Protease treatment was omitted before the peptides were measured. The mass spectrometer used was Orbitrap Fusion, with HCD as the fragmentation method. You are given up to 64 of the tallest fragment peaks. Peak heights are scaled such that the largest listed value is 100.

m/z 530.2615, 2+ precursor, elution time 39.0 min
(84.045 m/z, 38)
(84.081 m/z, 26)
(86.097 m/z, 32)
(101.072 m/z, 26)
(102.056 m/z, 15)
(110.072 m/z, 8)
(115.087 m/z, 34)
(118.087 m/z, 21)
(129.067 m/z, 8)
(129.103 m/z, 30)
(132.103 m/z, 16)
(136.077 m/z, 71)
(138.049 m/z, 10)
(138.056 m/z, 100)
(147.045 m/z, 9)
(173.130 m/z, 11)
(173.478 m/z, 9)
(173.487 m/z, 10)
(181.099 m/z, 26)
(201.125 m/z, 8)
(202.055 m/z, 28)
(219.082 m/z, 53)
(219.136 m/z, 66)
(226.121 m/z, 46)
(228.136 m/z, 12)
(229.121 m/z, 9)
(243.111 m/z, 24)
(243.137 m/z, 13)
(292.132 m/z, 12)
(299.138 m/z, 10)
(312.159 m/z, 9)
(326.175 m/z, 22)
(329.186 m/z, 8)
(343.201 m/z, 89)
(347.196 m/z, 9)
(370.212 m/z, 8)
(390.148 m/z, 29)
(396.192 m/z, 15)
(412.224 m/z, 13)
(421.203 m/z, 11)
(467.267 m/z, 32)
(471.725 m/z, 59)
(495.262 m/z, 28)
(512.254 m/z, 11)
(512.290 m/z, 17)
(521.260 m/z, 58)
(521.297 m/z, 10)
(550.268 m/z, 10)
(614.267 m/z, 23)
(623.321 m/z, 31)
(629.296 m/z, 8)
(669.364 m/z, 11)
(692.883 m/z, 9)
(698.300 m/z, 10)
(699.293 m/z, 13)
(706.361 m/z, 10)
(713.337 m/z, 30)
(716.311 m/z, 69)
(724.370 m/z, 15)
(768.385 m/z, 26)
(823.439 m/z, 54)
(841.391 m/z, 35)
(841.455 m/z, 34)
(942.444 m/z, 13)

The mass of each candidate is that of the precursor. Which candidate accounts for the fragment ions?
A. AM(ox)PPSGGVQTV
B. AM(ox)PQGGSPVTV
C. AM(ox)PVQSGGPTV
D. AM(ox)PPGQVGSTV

A, that is, AM(ox)PPSGGVQTV. Matching the b and y ions to the spectrum gives 9 for A, 6 for B, 6 for C and 6 for D.

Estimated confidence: very strong
Ions assigned: Imm-Q-NH3 = 84.045; Imm-Q = 101.072; y1 = 118.087; y2-H2O = 201.125; b2 = 219.082; y2 = 219.136; int. PSGG = 299.138; y3-H2O = 329.186; y3 = 347.196; int. PPSGG = 396.192; int. PPSGGV = 495.262; precursor-H2O^2 = 521.260; b7-CH4SO = 550.268; b7 = 614.267; b8 = 713.337; y9-H2O = 823.439; b9 = 841.391; y9 = 841.455; b10 = 942.444
Likely also present: NQM(ox)PTQPQV, 2+, precursor 529.75. Ions: b2 = 243.111; y3 = 343.201; b3 = 390.148; y6 = 669.364; b6 = 716.311